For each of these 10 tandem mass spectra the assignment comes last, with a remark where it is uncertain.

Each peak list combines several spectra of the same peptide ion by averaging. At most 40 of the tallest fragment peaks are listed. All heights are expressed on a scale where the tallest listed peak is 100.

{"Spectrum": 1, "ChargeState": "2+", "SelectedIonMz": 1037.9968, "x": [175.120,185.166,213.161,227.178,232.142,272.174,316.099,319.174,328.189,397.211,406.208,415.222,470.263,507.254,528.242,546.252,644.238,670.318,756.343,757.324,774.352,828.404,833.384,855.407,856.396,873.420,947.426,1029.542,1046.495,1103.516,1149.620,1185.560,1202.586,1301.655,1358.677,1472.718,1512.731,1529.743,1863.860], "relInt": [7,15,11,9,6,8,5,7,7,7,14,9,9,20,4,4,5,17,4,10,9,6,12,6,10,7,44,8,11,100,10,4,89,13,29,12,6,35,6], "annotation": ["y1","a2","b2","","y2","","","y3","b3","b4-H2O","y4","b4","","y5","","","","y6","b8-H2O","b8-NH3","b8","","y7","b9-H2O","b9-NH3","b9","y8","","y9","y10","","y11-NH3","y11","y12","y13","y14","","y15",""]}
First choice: LVDSMGNGVVGVNYYTSSGR
Match confidence: confident

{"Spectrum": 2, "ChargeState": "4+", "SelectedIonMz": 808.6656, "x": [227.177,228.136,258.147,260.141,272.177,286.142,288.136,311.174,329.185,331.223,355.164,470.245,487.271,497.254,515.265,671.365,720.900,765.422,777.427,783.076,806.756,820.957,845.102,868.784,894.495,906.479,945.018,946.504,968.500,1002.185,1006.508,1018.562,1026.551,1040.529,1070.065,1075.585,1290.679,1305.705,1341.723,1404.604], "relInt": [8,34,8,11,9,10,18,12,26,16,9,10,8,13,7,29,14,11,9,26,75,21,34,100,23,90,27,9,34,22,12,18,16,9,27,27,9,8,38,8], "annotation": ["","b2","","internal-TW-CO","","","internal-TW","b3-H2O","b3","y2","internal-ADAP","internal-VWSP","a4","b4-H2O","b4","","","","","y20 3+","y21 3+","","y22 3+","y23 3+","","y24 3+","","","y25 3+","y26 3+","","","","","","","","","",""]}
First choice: LNTWIADAPIALRQPNGQVWSPQNDDRR
Match confidence: fairly confident

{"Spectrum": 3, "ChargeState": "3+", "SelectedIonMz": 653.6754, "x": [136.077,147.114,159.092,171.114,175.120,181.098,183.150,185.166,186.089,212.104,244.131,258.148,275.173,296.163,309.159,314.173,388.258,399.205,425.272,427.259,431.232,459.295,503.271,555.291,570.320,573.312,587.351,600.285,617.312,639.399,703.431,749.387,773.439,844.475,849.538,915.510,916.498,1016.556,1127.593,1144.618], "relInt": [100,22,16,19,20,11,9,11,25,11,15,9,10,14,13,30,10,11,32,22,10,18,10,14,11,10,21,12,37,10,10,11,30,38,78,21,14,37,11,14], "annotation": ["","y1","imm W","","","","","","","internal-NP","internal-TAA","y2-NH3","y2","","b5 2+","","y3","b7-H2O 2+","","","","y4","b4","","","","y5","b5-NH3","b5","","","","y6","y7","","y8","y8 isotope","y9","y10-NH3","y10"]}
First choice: M(ox)KNINPTQTAAWQALQK
Match confidence: confident

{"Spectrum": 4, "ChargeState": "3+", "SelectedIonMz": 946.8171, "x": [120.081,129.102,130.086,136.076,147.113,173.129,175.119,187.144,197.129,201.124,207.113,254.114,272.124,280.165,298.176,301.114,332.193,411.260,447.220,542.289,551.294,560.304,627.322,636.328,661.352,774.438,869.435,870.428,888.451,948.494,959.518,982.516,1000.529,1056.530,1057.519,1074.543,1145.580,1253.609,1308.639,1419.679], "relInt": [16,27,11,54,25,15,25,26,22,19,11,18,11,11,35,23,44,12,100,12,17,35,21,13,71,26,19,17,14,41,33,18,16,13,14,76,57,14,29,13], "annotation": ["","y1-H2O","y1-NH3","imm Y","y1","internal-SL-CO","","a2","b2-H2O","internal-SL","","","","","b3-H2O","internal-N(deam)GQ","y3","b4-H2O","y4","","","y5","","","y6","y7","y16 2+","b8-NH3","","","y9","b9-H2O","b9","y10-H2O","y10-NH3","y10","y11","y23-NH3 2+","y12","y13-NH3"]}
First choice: LTTLQDNTITTSLQYAN(deam)GQITLN(deam)GQK
Match confidence: fairly confident

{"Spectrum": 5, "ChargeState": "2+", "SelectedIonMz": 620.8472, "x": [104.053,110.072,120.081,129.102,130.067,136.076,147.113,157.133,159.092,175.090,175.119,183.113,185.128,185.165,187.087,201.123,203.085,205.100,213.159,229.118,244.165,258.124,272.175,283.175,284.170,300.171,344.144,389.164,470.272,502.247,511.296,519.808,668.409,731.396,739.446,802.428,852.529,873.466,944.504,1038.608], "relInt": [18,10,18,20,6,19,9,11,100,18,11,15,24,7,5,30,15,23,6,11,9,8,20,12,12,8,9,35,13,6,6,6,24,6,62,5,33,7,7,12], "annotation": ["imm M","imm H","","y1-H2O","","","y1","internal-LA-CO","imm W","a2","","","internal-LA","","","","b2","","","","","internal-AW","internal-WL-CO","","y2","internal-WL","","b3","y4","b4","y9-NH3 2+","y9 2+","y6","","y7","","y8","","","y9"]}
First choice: MAWLAVVVSHK
Match confidence: confident

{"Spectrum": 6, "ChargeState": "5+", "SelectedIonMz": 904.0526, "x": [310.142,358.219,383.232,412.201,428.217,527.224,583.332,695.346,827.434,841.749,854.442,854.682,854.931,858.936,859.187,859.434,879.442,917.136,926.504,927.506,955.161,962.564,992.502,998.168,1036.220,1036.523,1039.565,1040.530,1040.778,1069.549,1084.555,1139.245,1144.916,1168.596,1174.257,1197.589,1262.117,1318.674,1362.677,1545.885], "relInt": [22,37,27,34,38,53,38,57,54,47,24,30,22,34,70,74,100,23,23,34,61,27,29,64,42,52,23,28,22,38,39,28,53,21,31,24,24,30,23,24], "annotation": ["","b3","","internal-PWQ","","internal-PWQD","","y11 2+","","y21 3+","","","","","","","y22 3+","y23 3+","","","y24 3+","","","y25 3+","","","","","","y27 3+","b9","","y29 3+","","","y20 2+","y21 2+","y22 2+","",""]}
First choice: MLIPWQDLSPETLENLIESFVLREGTDYGEHERTLEQK
Match confidence: fairly confident

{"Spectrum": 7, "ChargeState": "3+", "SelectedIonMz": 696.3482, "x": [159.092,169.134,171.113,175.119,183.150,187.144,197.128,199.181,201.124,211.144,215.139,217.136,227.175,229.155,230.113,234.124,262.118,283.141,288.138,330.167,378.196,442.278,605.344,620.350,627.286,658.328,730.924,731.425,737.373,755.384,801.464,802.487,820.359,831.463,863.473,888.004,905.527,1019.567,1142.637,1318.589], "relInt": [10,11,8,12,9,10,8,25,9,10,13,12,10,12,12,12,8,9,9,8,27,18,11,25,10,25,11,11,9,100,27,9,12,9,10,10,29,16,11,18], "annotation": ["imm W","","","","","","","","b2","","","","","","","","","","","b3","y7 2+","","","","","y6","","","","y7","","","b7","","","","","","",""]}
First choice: LSELDMMIVNSVPPGGNWK
Match confidence: fairly confident

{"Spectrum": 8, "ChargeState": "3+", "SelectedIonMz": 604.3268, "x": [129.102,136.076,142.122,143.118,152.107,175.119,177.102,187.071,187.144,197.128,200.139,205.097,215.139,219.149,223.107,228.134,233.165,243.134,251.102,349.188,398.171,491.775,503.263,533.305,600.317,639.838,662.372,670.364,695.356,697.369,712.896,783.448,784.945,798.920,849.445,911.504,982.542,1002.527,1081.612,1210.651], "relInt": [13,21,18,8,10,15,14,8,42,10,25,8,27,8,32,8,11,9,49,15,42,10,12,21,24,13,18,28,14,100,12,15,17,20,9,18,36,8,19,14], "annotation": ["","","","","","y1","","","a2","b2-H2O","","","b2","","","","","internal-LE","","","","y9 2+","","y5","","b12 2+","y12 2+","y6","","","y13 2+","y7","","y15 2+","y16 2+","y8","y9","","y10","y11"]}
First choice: LTGN(deam)TLEVAQLHSTLGR
Match confidence: confident

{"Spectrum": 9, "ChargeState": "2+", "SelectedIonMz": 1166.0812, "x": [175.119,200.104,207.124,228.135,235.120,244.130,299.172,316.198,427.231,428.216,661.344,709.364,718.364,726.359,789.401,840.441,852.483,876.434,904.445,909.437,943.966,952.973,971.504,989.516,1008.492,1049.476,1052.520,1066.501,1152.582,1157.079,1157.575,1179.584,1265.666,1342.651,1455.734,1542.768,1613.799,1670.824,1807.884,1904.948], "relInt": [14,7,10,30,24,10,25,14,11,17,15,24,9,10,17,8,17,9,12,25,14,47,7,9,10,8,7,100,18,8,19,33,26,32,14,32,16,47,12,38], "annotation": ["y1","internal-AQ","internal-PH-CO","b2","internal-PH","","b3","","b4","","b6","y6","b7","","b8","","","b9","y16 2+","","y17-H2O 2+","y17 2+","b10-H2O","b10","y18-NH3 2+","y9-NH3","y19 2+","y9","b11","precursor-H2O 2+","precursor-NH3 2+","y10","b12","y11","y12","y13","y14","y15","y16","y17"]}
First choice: LNAQPHGASLYLPMEGLNSYR
Match confidence: confident

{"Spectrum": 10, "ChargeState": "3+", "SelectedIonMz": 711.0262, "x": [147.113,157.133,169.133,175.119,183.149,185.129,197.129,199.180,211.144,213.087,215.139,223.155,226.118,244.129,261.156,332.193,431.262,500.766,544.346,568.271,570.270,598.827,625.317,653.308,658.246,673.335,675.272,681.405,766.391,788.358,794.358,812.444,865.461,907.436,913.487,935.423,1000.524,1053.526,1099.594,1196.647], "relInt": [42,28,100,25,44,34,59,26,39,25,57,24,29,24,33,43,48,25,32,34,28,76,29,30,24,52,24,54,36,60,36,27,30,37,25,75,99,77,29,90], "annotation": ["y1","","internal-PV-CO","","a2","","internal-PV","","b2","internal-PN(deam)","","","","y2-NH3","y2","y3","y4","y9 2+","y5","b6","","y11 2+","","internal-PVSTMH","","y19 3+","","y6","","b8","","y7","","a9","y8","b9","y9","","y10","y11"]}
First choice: LPN(deam)GANYGFPVSTMHIVANK
Match confidence: leaning
Alternatives: LPNGAN(deam)YGFPVSTMHIVANK (doubtful)
The doubt is over which residue is modified.

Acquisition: Sample species: Escherichia coli. These are HCD spectra.